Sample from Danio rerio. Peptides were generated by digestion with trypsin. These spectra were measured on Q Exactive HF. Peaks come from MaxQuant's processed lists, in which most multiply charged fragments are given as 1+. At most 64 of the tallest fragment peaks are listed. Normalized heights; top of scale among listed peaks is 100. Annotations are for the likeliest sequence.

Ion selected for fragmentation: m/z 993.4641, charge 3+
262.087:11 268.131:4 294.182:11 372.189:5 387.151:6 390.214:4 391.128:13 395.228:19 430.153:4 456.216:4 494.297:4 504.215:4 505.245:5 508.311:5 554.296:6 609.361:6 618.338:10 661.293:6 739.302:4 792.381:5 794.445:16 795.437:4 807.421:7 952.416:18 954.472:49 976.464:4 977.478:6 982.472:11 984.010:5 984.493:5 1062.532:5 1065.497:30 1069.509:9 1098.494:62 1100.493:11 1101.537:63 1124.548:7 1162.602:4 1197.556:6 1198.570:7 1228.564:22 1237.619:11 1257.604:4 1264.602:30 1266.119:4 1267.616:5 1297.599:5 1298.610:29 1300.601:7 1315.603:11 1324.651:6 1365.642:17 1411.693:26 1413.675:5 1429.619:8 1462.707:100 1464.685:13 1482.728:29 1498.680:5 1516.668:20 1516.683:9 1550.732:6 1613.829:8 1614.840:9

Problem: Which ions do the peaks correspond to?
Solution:
* 294.182 = y2 +FK
* 395.228 = y3 +T
* 508.311 = y4 +L
* 609.361 = y5 +T
* 794.445 = y7 +GQ
* 954.472 = y8 +C[Carbamidomethyl]
* 1101.537 = y9 +F
* 1264.602 = y10 +Y
* 1365.642 = y11 +T
* 1462.707 = y12 +P
* 1266.119 = y23^2
* 739.302 = b8
* 952.416 = b11 +GGV
* 1065.497 = b12 +L
* 1228.564 = b13 +Y
* 1315.603 = b14 +S
* 1429.619 = b15 +N
* 1516.668 = b16 +S
* 1257.604 = y23-17^2
* 430.153 = b5-18
* 1297.599 = b14-18
* 1498.680 = b16-18

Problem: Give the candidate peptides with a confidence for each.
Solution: SDSSAPGHGGVLYSNSPTYFC[Carbamidomethyl]GQTLTFK - 90%

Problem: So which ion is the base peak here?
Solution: m/z 1462.707: y12, the last 12 residues (PTYFCGQTLTFK), charge 1+.

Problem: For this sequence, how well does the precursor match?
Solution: Referenced to the computed m/z of 993.4590, the error is +5.1 ppm.